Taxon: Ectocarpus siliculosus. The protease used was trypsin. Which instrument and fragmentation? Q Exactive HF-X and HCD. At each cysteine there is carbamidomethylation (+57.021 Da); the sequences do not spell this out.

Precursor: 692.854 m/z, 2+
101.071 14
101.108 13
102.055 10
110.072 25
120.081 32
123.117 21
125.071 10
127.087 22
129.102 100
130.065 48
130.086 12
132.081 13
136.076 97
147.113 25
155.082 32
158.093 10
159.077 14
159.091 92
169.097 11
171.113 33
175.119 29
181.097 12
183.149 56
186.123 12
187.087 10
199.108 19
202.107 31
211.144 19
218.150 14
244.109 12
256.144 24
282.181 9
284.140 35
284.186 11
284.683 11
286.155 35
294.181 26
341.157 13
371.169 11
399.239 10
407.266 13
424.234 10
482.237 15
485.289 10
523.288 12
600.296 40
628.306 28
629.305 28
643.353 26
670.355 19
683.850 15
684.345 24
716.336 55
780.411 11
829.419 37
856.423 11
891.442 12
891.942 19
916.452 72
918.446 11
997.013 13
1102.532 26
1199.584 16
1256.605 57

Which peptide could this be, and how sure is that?
KGPWSLSFSYGR (almost certain)

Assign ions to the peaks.
175.119 [y1], 482.237 [y4], 629.305 [y5], 716.336 [y6], 829.419 [y7], 916.452 [y8], 1102.532 [y9], 1199.584 [y10], 600.296 [y10^2+], 1256.605 [y11], 186.123 [b2], 158.093 [y1-NH3], 169.097 [b2-NH3], 101.108 [a1], 683.850 [prec-H2O^2+], 684.345 [prec-NH3^2+], 127.087 [internal GP-CO], 155.082 [internal GP], 256.144 [internal PW-CO], 284.140 [internal PW], 371.169 [internal PWS], 120.081 [imm F], 136.076 [imm Y], 159.091 [imm W]
Probable second peptide in the scan: TPPAGVFYQGWSATPIANGSLGHDIHHPRGDAK [z=5] - 147.113 [y1], 199.108 [b2], 218.150 [y2], 523.288 [b6], 643.353 [y6], 670.355 [b7], 780.411 [y7]